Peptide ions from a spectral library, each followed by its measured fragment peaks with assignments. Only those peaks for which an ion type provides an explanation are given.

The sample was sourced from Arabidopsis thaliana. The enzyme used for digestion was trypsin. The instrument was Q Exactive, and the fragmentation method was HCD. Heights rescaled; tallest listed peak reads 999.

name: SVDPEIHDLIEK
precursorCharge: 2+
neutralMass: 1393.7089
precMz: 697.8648
peaks:
  - {mz: 102.055, intensity: 47, ann: "E immonium"}
  - {mz: 110.072, intensity: 52, ann: "H immonium"}
  - {mz: 129.103, intensity: 128, ann: "y1-18"}
  - {mz: 130.087, intensity: 109, ann: "y1-17"}
  - {mz: 147.113, intensity: 206, ann: "y1"}
  - {mz: 159.113, intensity: 999, ann: "a2"}
  - {mz: 185.093, intensity: 70, ann: "DP-28 internal"}
  - {mz: 187.108, intensity: 340, ann: "b2"}
  - {mz: 199.108, intensity: 127, ann: "PE-28 internal"}
  - {mz: 213.088, intensity: 49, ann: "DP internal"}
  - {mz: 227.103, intensity: 268, ann: "PE internal"}
  - {mz: 253.093, intensity: 61, ann: "HD internal"}
  - {mz: 258.145, intensity: 179, ann: "y2-18"}
  - {mz: 276.156, intensity: 152, ann: "y2"}
  - {mz: 302.135, intensity: 178, ann: "b3"}
  - {mz: 340.188, intensity: 62, ann: "PEI internal"}
  - {mz: 342.130, intensity: 167, ann: "DPE internal"}
  - {mz: 366.178, intensity: 114, ann: "IHD internal"}
  - {mz: 389.240, intensity: 58, ann: "y3"}
  - {mz: 434.247, intensity: 57, ann: "y7^2"}
  - {mz: 479.262, intensity: 140, ann: "IHDL internal"}
  - {mz: 489.767, intensity: 48, ann: "y8-18^2"}
  - {mz: 502.324, intensity: 115, ann: "y4"}
  - {mz: 547.300, intensity: 708, ann: "y9^2"}
  - {mz: 604.813, intensity: 141, ann: "y10^2"}
  - {mz: 617.356, intensity: 140, ann: "y5"}
  - {mz: 705.358, intensity: 233, ann: "PEIHDL internal"}
  - {mz: 754.412, intensity: 407, ann: "y6"}
  - {mz: 867.495, intensity: 237, ann: "y7"}
  - {mz: 996.537, intensity: 90, ann: "y8"}
  - {mz: 1093.592, intensity: 235, ann: "y9"}
Reliability: firm

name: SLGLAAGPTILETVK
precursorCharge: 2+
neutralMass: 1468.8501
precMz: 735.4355
peaks:
  - {mz: 129.102, intensity: 60, ann: "y1-18"}
  - {mz: 143.118, intensity: 240, ann: "LG-28 internal"}
  - {mz: 147.113, intensity: 157, ann: "y1"}
  - {mz: 171.113, intensity: 184, ann: "LG internal"}
  - {mz: 173.129, intensity: 759, ann: "a2"}
  - {mz: 185.129, intensity: 58, ann: "LA internal"}
  - {mz: 187.145, intensity: 76, ann: "TI-28 internal"}
  - {mz: 197.129, intensity: 56, ann: "TI-18 internal"}
  - {mz: 199.181, intensity: 68, ann: "IL-28 internal"}
  - {mz: 201.124, intensity: 551, ann: "b2"}
  - {mz: 215.139, intensity: 82, ann: "TI internal"}
  - {mz: 227.176, intensity: 60, ann: "IL internal"}
  - {mz: 229.155, intensity: 121, ann: "y2-17"}
  - {mz: 240.133, intensity: 87, ann: "b3-18"}
  - {mz: 242.150, intensity: 277, ann: "GLA internal"}
  - {mz: 243.134, intensity: 181, ann: "LE internal"}
  - {mz: 258.146, intensity: 999, ann: "b3"}
  - {mz: 313.189, intensity: 57, ann: "GLAA internal"}
  - {mz: 343.235, intensity: 206, ann: "a4"}
  - {mz: 347.228, intensity: 146, ann: "y3"}
  - {mz: 353.220, intensity: 73, ann: "b4-18"}
  - {mz: 371.229, intensity: 56, ann: "b4"}
  - {mz: 414.271, intensity: 60, ann: "a5"}
  - {mz: 424.256, intensity: 142, ann: "b5-18"}
  - {mz: 442.269, intensity: 72, ann: "b5"}
  - {mz: 476.274, intensity: 196, ann: "y4"}
  - {mz: 589.360, intensity: 267, ann: "y5"}
  - {mz: 702.439, intensity: 67, ann: "y6"}
  - {mz: 900.549, intensity: 361, ann: "y8"}
  - {mz: 957.562, intensity: 795, ann: "y9"}
  - {mz: 1028.595, intensity: 483, ann: "y10"}
  - {mz: 1099.634, intensity: 459, ann: "y11"}
Reliability: firm

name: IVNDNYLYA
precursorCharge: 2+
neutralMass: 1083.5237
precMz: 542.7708
peaks:
  - {mz: 136.076, intensity: 999, ann: "Y immonium"}
  - {mz: 185.165, intensity: 86, ann: "a2"}
  - {mz: 213.160, intensity: 51, ann: "b2"}
  - {mz: 253.119, intensity: 247, ann: "y2"}
  - {mz: 327.204, intensity: 21, ann: "b3"}
  - {mz: 329.149, intensity: 72, ann: "VND internal"}
  - {mz: 344.119, intensity: 60, ann: "NDN internal"}
  - {mz: 391.198, intensity: 47, ann: "NYL internal"}
  - {mz: 393.141, intensity: 44, ann: "DNY internal"}
  - {mz: 442.231, intensity: 26, ann: "b4"}
  - {mz: 443.192, intensity: 20, ann: "VNDN internal"}
  - {mz: 506.225, intensity: 28, ann: "DNYL internal"}
  - {mz: 507.183, intensity: 112, ann: "NDNY internal"}
  - {mz: 539.249, intensity: 36, ann: "b5-17"}
  - {mz: 556.275, intensity: 76, ann: "b5"}
  - {mz: 691.342, intensity: 32, ann: "a6"}
  - {mz: 702.311, intensity: 73, ann: "b6-17"}
  - {mz: 719.337, intensity: 122, ann: "b6"}
Reliability: firm